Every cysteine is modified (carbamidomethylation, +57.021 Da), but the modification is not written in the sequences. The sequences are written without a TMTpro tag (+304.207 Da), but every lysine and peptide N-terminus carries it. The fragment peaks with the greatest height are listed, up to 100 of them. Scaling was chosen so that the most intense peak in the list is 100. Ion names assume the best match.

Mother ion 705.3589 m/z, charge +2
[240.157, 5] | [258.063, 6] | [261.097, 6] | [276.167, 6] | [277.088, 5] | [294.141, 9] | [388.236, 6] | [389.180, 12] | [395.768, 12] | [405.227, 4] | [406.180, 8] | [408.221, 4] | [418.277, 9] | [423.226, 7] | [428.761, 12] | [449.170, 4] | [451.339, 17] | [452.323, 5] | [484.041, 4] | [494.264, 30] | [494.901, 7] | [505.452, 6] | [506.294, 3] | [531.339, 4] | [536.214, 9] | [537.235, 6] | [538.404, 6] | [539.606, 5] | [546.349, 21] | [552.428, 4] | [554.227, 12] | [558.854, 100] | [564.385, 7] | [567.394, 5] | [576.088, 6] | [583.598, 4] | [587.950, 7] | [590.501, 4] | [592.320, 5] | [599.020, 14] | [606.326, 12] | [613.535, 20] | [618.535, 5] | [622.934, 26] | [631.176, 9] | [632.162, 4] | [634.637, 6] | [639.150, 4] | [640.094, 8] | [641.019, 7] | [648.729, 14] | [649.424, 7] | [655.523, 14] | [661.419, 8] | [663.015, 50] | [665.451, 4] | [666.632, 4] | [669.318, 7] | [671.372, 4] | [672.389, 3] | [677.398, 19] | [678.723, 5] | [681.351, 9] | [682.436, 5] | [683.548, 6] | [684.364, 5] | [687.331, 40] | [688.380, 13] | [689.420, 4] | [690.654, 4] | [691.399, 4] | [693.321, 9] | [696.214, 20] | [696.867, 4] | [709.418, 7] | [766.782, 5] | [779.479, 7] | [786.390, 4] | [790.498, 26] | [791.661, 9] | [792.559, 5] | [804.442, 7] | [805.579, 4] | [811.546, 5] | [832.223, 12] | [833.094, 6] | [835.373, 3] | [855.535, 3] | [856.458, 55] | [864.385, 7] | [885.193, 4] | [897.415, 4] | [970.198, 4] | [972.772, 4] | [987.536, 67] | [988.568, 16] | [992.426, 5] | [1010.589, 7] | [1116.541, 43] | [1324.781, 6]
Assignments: 987.536 = b(5); 856.458 = b(4); 1116.541 = b(6); 546.349 = b(2); 554.227 = y(4); 536.214 = y(4)-H2O; 294.141 = y(2); 864.385 = y(6); 709.418 = b(3); 992.426 = y(7); 696.867 = parent-NH3²⁺; 691.399 = b(3)-H2O
Best hit: LQYFMEQF - 0.99
PTMs: only the fixed ones
Elemental formula: C61[13C]7H97N11[15N]2O17S
Matched intensity: 22%
Bonds covered: 6 of 7
Protein match: DNA-dependent protein kinase catalytic subunit (PRKDC, P78527)
Position in protein: 338-345
Species: Homo sapiens
Termini: one end was not made by the enzyme
Order not fixed by the main ion series: Q7-F8

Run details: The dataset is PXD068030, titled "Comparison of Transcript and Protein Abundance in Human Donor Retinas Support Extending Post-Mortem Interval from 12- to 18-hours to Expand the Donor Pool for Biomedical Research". Source species: Homo sapiens. Sample details: material: retina (macular punch inferior to fovea); mixed in multiplex: post-mortem interval 12 h and 18 h, 7 donors; fraction: high pH fraction 30% acetonitrile. The proteins had been digested by trypsin. Setup: Orbitrap Eclipse, CID.